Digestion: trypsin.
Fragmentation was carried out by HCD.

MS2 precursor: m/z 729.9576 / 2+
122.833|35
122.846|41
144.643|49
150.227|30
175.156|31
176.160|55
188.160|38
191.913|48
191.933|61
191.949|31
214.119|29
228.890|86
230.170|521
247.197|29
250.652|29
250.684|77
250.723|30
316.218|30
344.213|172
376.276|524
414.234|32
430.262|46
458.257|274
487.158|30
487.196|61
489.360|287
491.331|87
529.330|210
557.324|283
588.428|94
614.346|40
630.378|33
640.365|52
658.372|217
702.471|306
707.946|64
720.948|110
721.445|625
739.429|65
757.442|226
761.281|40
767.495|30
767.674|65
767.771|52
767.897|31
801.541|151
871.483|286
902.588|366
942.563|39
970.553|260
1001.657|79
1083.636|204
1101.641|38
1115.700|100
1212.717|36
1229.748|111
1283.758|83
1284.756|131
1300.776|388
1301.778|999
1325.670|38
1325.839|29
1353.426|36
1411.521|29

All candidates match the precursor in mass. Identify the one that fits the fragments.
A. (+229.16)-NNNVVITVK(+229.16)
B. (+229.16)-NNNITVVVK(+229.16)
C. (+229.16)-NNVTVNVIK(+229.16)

Option C, (+229.16)-NNVTVNVIK(+229.16). Looking at matched b and y ions, we get 6 for A, 6 for B and 16 for C.

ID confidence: 0.99
Annotation:
214.12: int. NV
230.17: whole tag
316.22: a1
344.21: b1
376.28: y1
414.23: int. NVTV
430.26: a2
458.26: b2
489.36: y2
529.33: a3
557.32: b3
588.43: y3
630.38: a4
640.37: b4-H2O
658.37: b4
702.47: y4
720.95: prec-H2O++
721.45: prec-NH3++
739.43: b5-H2O
757.44: b5
801.54: y5
871.48: b6
902.59: y6
942.56: a7
970.55: b7
1001.66: y7
1083.64: b8
1115.70: y8